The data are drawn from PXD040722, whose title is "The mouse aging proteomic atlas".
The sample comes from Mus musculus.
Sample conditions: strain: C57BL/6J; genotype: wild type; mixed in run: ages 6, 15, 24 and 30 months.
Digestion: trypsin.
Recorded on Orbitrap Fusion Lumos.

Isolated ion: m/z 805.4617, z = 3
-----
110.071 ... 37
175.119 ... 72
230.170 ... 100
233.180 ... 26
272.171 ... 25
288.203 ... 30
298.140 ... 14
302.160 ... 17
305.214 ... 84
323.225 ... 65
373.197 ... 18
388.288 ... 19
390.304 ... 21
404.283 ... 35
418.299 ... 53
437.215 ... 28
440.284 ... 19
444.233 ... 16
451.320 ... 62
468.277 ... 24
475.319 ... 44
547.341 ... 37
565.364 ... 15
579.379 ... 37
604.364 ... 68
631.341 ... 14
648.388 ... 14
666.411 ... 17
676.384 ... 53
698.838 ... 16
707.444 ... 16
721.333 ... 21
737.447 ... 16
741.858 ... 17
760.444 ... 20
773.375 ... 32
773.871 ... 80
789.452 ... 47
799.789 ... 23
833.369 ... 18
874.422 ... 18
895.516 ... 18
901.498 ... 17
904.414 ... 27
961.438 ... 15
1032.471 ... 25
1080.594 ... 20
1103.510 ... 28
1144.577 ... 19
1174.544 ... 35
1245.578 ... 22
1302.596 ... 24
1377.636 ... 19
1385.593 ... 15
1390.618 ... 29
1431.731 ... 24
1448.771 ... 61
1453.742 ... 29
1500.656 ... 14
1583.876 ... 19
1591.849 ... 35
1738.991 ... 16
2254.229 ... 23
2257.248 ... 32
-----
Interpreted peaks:
* 305.214 = intact tag
* 390.304 = a1
* 418.299 = b1
* 451.320 = y1
* 547.341 = b2
* 579.379 = y3
* 648.388 = a3
* 676.384 = b3
* 707.444 = y4
* 799.789 = parent-NH3 3+
* 895.516 = y6
* 1080.594 = y8
* 1738.991 = y11
Best hit: [+304.2071]-LEEPEK[+304.2071]GQTSQGAK[+304.2071]
How sure: high, 99%
Next best: none
Molecular formula: C86[13C]21H179N21[15N]6O34 | Calculated monoisotopic mass: 2413.3634 Da | Mass error: -0.1 ppm | Bond coverage: 8 of 13 | Source protein: Specifically androgen-regulated gene protein (Sarg, Q8BI29) | Protein positions: 164-177 | Species: Mus musculus | Observed mass: 2413.363 Da | Peptide ends: one end was not made by the enzyme | Order taken from the database: P4-K6, G7-Q8, T9-S10, G12-A13